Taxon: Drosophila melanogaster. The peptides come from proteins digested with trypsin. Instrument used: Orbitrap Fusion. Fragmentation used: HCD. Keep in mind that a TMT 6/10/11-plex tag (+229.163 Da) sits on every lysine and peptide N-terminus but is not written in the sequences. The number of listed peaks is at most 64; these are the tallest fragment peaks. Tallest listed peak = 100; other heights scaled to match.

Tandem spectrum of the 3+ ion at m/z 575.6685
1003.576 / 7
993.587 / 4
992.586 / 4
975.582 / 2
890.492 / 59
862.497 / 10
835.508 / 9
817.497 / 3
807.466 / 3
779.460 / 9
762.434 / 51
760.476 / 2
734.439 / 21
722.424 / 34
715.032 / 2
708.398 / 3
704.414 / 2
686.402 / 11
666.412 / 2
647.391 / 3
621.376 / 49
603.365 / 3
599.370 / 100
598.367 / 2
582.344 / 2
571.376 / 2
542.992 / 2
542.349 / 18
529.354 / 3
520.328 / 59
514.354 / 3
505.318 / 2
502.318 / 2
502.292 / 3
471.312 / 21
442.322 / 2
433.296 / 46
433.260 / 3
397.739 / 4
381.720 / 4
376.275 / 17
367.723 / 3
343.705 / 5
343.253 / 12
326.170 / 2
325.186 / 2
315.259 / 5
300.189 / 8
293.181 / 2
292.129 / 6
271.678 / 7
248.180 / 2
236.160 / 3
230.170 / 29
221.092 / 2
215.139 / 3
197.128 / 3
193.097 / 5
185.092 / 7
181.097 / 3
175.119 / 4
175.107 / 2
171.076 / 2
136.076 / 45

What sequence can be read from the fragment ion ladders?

Since the precursor at m/z 575.6685 has charge 3+, its neutral mass is 1723.984 Da.

y ions, from the C-terminus, starting at water plus a proton (19.018):
y1 376.275: +357.257 = K(+229.16)
y2 433.296: +57.021 = G
y3 520.328: +87.032 = S
y4 621.376: +101.048 = T
y5 722.424: +101.048 = T
y6 835.508: +113.084 = L/I
MH+ - last y ion: 889.48 = an unassigned stretch

b-ion ladder, read starting at the N-terminus, from a single proton (1.007):
b1 343.253: +342.246 = L/I with the terminal +229.16
b2 471.312: +128.059 = Q
b3 542.349: +71.037 = A
b4 599.370: +57.021 = G
b5 762.434: +163.064 = Y
b6 890.492: +128.058 = Q
b7 1003.576: +113.084 = L/I

The matching peptide is LQAGYQLTTSGK; 1723.987 Da is its calculated mass. The mass differences alone cannot distinguish L from I.

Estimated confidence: confident
Fragment annotation:
imm. Y	136.076
int(GY-28)	193.097
int(LT-18)	197.128
int(LT)	215.139
int(GY)	221.092
cleaved tag	230.170
int(YQ)	292.129
a(1)	315.259
b(1)	343.253
y(1)	376.275
y(2)	433.296
b(2)	471.312
y(3)-18	502.318
a(3)	514.354
y(3)	520.328
b(3)	542.349
a(4)	571.376
b(4)-17	582.344
b(4)	599.370
y(4)-18	603.365
y(4)	621.376
y(5)-18	704.414
y(5)	722.424
a(5)	734.439
b(5)	762.434
y(6)-18	817.497
y(6)	835.508
a(6)	862.497
b(6)	890.492
a(7)	975.582
b(7)	1003.576